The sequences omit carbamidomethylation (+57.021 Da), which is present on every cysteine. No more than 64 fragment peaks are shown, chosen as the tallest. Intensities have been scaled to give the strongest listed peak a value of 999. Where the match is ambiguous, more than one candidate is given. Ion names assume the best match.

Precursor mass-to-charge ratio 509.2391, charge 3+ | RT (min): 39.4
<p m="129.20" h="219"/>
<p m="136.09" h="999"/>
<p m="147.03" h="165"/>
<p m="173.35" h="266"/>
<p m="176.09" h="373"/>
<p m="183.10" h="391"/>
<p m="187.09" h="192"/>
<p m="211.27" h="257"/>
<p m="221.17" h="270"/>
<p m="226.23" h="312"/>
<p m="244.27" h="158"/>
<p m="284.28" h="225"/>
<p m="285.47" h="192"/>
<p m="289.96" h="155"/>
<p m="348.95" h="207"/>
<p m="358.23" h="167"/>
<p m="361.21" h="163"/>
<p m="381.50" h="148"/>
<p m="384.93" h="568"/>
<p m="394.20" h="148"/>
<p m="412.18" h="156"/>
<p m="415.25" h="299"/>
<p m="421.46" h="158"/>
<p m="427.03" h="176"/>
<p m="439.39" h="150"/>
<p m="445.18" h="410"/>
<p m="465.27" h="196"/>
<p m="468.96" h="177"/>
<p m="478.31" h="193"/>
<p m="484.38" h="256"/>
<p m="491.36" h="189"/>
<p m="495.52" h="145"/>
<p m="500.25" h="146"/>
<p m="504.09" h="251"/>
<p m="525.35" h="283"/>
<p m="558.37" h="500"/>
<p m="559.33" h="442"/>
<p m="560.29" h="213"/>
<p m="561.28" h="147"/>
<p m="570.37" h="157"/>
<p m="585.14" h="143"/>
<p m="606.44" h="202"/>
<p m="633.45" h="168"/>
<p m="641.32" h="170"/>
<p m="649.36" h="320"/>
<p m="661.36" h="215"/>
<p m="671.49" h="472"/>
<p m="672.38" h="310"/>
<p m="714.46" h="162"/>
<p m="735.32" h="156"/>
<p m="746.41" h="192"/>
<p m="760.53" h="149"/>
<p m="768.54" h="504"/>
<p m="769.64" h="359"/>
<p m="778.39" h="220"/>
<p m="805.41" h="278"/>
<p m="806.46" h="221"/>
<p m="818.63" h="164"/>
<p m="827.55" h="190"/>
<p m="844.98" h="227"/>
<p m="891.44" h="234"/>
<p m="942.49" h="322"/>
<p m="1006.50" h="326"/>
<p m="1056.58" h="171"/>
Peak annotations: 147.03 = y1; 284.28 = y2; 415.25 = y3; 649.36 = y5; 778.39 = y6; 891.44 = y7; 1006.50 = y8; 221.17 = b2; 439.39 = b8^2; 129.20 = y1-H2O; 136.09 = imm Y
Assignment: YGSVIDIEM[+15.9949]SMHK
Chance of being right: 0.75
Alternatives: YGSVIDIEMSM[+15.9949]HK 0.20
Too few site-determining ions to place the modification firmly.

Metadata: The sample comes from Arabidopsis thaliana. Sample conditions: treatment: CLE45 peptide; material: roots; dose: 20 nM; time: 3 h treatment; extract: anti-GFP immunoprecipitate, gel lane 15-250 kDa. Proteins were digested with trypsin. Recorded on Orbitrap Fusion. Fragment m/z values are accurate only to about 0.5.